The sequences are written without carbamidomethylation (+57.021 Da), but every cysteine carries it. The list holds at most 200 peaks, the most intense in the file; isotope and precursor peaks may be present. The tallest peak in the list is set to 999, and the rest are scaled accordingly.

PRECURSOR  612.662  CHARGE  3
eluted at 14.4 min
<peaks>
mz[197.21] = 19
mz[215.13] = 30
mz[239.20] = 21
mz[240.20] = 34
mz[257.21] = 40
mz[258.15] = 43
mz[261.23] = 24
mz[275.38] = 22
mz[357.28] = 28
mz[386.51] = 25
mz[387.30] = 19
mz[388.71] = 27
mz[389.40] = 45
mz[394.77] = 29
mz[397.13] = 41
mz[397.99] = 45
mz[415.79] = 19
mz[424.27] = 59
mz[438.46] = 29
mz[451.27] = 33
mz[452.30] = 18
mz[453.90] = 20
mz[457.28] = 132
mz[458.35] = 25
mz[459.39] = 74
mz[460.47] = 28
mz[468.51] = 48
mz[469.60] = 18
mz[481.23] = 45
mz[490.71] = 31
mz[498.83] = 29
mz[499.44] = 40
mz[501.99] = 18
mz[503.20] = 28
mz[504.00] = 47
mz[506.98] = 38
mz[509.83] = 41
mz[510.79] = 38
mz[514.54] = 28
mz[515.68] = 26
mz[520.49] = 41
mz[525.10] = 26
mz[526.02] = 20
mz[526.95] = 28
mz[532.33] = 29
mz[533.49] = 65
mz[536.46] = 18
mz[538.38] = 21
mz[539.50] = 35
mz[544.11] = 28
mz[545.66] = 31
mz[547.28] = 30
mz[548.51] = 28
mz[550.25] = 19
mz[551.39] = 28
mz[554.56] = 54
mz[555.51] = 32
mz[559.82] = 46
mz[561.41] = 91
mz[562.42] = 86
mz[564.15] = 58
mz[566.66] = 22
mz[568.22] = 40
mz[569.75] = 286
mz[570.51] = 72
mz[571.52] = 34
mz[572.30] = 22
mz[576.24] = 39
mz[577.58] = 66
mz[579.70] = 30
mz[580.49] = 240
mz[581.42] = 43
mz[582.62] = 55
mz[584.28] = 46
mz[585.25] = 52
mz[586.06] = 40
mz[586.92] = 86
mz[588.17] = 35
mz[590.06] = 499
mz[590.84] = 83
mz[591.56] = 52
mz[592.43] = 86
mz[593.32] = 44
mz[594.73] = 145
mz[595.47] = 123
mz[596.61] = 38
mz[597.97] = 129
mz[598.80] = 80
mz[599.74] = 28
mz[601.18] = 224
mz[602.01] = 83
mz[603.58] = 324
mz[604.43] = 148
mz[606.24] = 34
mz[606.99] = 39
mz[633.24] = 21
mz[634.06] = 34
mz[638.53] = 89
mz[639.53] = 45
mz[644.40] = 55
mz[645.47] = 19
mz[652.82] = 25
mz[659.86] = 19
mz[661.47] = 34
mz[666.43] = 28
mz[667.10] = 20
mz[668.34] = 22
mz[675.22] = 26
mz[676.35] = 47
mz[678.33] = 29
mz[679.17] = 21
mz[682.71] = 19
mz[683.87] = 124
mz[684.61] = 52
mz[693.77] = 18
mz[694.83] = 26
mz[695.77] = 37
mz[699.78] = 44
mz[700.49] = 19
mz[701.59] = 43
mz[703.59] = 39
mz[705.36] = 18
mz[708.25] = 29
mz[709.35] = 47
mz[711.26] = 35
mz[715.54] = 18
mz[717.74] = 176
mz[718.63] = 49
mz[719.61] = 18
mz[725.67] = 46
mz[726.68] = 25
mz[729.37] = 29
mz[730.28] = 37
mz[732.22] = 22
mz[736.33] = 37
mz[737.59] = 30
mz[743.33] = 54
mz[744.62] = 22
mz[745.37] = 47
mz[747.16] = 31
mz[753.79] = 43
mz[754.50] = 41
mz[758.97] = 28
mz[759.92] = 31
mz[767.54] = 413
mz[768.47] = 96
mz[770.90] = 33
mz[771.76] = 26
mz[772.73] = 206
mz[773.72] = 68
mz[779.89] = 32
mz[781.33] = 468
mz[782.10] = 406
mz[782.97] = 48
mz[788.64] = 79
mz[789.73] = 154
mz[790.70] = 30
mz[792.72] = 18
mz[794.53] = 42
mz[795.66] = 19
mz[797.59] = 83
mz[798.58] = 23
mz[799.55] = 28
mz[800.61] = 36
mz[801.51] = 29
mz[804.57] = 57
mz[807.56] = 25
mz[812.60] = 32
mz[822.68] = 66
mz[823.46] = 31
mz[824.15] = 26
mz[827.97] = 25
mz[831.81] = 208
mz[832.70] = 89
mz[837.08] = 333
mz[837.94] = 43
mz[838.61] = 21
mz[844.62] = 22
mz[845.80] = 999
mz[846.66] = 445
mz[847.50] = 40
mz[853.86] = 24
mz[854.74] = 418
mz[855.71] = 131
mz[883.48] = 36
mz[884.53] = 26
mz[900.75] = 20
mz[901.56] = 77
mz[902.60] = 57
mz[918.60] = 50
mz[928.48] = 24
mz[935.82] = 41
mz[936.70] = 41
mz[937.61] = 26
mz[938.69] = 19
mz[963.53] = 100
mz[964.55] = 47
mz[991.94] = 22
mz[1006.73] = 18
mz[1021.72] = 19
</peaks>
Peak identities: y5 = 561.41, y13++ = 683.87, y15++ +AR = 797.59, y16+++ +I = 569.75, b7 = 729.37, b9 +TA = 901.56, b12++ +FAR = 638.53, b15++ +GTQ = 781.33, b16++ +Q = 845.80, b9 iso1 = 902.60
Rank 1: EIARTGTTAFARGTQQK
Posterior probability: 99%
Other candidates: -
Modified residues: none; Formula: C77H130N26O26; Intensity explained: 17%; Bonds covered: 8 of 16; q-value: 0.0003; Taxon: Bacillus subtilis; Order not shown by the fragments: A3-R4, T5-T7, T8-A9, F10-R12, G13-Q15

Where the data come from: Sample origin: Bacillus subtilis subsp. subtilis str. 168. Experimental condition: strain: 168 trp+; material: cells (intracellular proteins); extract: Lys-C digest; method: LTQ Orbitrap Elite, CID. Precursor fragmentation: CID. Fragment tolerance: 0.5 m/z.